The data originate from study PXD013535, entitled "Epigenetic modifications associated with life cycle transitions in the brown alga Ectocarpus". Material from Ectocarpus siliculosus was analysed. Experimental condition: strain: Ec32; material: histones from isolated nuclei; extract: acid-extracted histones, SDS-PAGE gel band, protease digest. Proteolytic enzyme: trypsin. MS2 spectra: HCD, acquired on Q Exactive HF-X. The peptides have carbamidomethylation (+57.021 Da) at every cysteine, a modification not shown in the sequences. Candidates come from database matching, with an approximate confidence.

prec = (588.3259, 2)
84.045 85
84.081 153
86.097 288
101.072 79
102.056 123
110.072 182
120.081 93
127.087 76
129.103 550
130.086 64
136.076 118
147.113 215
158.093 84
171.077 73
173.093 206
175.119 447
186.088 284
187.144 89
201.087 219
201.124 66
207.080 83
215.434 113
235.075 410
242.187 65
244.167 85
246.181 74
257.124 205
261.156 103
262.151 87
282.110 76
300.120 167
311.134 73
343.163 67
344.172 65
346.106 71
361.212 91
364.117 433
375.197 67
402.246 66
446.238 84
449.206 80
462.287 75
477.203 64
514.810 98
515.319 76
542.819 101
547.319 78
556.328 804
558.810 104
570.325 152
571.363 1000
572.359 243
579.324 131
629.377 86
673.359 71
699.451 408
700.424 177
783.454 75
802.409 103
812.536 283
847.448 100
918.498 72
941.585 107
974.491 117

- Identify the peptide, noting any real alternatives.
  M(ox)SEIKPLVSR [99%]

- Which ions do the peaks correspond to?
  y1: 175.119
y2: 262.151
y6: 699.451
y7: 812.536
y8: 941.585
y9²⁺: 514.810
b2: 235.075
b3: 364.117
b4: 477.203
y1-NH3: 158.093
y8-H2O²⁺: 462.287
b2-CH4SO: 171.077
b3-CH4SO: 300.120
b3-H2O: 346.106
b6-NH3²⁺: 343.163
a2: 207.080
a4: 449.206
precursor-CH4SO²⁺: 556.328
precursor-H2O²⁺: 579.324
imm. E-H2O: 84.045
imm. K-NH3: 84.081
imm. L/I: 86.097
imm. E: 102.056

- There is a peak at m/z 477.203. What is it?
  m/z 477.203, ion b4, the first 4 residues (MSEI), charge 1+.

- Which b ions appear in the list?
  b2, b3 and b4.